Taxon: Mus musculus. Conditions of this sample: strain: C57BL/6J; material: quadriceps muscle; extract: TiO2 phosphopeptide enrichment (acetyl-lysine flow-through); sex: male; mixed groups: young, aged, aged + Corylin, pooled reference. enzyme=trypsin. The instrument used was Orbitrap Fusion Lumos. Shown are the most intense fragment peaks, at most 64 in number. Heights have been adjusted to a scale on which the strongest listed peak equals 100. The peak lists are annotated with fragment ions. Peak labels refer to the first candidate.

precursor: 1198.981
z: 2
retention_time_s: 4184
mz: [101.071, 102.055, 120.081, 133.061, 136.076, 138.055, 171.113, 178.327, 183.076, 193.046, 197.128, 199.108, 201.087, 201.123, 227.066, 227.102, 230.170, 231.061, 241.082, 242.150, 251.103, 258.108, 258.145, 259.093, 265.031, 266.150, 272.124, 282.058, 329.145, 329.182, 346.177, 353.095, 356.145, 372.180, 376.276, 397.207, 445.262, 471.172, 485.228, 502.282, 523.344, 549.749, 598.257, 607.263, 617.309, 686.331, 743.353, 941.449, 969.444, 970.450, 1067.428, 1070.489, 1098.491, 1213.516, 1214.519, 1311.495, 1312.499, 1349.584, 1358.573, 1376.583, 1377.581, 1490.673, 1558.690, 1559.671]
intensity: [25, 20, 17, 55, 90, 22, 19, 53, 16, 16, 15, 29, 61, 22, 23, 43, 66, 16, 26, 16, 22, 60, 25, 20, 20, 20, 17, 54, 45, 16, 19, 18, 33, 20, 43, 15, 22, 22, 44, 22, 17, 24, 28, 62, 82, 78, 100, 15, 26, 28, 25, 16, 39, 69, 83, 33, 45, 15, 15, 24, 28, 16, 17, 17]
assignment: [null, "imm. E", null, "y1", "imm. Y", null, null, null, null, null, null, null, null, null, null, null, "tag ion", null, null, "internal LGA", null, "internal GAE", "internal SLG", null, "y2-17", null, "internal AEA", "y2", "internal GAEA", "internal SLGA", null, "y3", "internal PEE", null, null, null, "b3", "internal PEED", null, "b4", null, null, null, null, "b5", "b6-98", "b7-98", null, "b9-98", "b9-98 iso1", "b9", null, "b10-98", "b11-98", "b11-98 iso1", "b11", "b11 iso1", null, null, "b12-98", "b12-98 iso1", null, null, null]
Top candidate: (+229.16)-GTGGDS(+79.97)GPEEDYLSLGAEAC(+45.99)N
Match confidence: secure, 99%
PTMs: a TMT 6/10/11-plex tag on the N-terminus, phosphorylation on S6 and methylthio (MMTS) blocking on C20 | Monoisotopic mass: 2395.9388 Da | Explained intensity: 60% | Cleavages seen: 8 of 20 | Species: Mus musculus | Cleavage: one end was not made by the enzyme | Stretches of unproven order: G1-G3, S6-E9, E10-D11, Y12-E18